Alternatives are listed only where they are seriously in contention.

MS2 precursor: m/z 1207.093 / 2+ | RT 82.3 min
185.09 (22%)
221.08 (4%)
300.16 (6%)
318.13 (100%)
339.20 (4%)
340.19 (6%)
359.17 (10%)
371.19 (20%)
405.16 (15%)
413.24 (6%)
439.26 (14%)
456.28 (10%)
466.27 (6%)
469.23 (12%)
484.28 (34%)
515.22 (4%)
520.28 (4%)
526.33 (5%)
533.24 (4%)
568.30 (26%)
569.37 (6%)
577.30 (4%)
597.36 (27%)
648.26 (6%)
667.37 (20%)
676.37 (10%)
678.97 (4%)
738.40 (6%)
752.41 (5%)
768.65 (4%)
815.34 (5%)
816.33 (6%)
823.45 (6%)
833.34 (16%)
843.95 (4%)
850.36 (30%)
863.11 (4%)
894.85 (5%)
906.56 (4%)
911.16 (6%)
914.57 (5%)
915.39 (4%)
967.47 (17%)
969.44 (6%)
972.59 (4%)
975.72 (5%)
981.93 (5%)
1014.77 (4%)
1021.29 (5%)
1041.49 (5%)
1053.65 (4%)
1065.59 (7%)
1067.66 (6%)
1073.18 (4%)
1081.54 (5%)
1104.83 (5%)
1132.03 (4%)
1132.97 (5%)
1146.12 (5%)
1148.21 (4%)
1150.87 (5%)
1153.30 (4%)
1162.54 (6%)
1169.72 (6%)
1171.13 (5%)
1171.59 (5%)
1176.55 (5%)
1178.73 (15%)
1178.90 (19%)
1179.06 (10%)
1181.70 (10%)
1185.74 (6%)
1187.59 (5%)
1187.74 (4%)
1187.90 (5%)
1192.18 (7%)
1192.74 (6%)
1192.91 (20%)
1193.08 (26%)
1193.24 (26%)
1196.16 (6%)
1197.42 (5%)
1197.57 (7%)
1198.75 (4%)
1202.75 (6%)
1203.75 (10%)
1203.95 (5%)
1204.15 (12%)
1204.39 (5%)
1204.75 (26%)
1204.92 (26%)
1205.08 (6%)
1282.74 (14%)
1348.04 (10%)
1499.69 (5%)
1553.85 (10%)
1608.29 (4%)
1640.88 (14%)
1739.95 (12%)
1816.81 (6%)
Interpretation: ALADLLPEIEVVANDPFNSSPSD
Estimated confidence: 0.90
Could also be: -
Modified residues: none; Calculated monoisotopic mass: 2412.1697 Da; Bond coverage: 9 of 22; From protein: Magnesium-chelatase subunit ChlI (chlI, P51634); Taxon: Synechocystis sp.; Neutral mass: 2412.171 Da; Specificity: one end was not made by the enzyme
Marked peaks: 221.08 [y2], 318.13 [y3], 405.16 [y4], 850.36 [y8], 1816.81 [y17], 371.19 [b4], 484.28 [b5], 597.36 [b6], 823.45 [b8], 1065.59 [b10], 466.27 [b5-H2O], 456.28 [a5], 569.37 [a6], 300.16 [LAD internal], 340.19 [LPE internal], 359.17 [PFN internal], 413.24 [LADL internal], 439.26 [DLLP internal], 469.23 [PEIE internal], 533.24 [PFNSS internal], 568.30 [PEIEV internal], 667.37 [PEIEVV internal]

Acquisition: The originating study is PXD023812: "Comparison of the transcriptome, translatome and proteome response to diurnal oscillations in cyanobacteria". The sample originates from Synechocystis sp. PCC 6803 substr. GT-I. Sample details: strain: PCC 6803 substrain GT-I; material: cells; medium: BG-11; setting: turbidostat photobioreactor, artificial day-night light regime, 7% CO2. The proteins had been digested by trypsin. Measured on Q Exactive HF (HCD).